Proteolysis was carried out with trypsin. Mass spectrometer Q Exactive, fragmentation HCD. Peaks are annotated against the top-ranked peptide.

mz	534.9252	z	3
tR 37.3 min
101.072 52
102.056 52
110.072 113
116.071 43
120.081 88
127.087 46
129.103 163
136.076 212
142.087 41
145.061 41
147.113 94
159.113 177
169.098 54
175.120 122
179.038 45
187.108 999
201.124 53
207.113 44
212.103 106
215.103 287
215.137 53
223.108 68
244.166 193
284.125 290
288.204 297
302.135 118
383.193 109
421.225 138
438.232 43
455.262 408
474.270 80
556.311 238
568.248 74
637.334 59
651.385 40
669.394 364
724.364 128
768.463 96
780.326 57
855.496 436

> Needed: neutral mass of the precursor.
1601.754 Da, from (m/z − 1.00728) × 3.

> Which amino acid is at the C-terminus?
Arginine (R)

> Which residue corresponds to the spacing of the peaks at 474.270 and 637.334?
Subtraction gives 163.064, which matches the residue mass of tyrosine (Y) (163.063).

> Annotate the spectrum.
175.120: y1
288.204: y2
474.270: y4
637.334: y5
724.364: y6
568.248: b5
780.326: b7
101.072: immonium Q
110.072: immonium H
136.076: immonium Y

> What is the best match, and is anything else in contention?
1. STQHNPDVSYADLR - confident

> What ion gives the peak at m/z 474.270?
The ion observed at m/z 474.270 is y4. It represents the last 4 residues (ADLR), charge 1+.

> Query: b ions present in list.
b5 and b7.